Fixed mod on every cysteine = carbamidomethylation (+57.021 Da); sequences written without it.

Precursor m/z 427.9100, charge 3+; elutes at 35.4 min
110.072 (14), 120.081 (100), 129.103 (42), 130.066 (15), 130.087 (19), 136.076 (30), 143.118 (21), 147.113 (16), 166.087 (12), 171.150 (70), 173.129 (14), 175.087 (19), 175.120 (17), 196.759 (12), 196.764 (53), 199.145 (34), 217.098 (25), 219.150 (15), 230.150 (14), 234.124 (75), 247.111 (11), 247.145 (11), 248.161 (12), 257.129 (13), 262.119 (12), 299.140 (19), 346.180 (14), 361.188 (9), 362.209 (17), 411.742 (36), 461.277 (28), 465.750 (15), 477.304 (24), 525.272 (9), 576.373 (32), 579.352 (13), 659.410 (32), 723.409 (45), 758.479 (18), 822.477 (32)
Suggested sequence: NFVVVM(+15.99)VTKTK, probable
PTMs: oxidation on M6; Molecular formula: C58H100N14O16S; Calculated monoisotopic mass: 1280.7162 Da; Precursor mass error: -6.3 ppm; Cleavages seen: 8 of 10
Peaks accounted for:
110.072 14 unassigned
120.081 100 imm. F
129.103 42 y1-H2O
130.066 15 unassigned
130.087 19 y1-NH3
136.076 30 unassigned
143.118 21 unassigned
147.113 16 y1
166.087 12 unassigned
171.150 70 int. VV-CO
173.129 14 unassigned
175.087 19 unassigned
175.120 17 unassigned
196.759 12 unassigned
196.764 53 unassigned
199.145 34 int. VV
217.098 25 unassigned
219.150 15 int. FV-CO
230.150 14 y2-H2O
234.124 75 a2
247.111 11 int. VM(+15.99)
247.145 11 int. FV
248.161 12 y2
257.129 13 unassigned
262.119 12 b2
299.140 19 unassigned
346.180 14 int. VVM(+15.99)
361.188 9 b3
362.209 17 y6^2+
411.742 36 y7^2+
461.277 28 y8^2+
465.750 15 unassigned
477.304 24 y4
525.272 9 unassigned
576.373 32 y5
579.352 13 unassigned
659.410 32 y6-CH4SO
723.409 45 y6
758.479 18 y7-CH4SO
822.477 32 y7

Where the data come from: The sample under study is from Homo sapiens. Sample details: strain: HEK293; material: cells; fraction: 14. The peptides come from proteins digested with trypsin. Precursor fragmentation: HCD.